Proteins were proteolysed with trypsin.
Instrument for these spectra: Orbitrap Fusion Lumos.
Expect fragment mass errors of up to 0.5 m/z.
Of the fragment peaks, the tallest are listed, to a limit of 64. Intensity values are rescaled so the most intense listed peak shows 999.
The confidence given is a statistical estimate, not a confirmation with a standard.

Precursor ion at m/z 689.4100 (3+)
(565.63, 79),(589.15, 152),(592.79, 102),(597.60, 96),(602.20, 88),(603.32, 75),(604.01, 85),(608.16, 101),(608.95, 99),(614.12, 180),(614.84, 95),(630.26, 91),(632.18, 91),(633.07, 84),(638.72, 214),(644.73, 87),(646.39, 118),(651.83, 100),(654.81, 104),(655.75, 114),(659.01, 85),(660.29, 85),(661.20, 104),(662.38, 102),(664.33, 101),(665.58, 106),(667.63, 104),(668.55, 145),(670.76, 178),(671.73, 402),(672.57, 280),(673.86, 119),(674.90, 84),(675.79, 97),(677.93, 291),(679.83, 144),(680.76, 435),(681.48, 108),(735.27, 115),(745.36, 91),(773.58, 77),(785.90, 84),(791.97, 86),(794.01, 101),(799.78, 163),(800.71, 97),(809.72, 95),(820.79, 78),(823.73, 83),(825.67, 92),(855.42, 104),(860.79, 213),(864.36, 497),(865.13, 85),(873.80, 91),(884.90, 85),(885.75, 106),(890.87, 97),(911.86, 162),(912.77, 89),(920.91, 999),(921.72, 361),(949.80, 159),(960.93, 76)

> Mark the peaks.
- 864.36: y(15)^2
- 920.91: y(16)^2
- 604.01: b(10)^2
- 960.93: b(17)^2

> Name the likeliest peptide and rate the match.
LLIEEERPILTSAVEIIK, 0.98

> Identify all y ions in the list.
y15 and y16.

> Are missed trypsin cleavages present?
No missed sites.

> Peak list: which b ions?
b10 and b17.

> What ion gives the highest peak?
The signal at m/z 920.91 corresponds to y(16)^2, namely the last 16 residues (IEEERPILTSAVEIIK), charge 2+.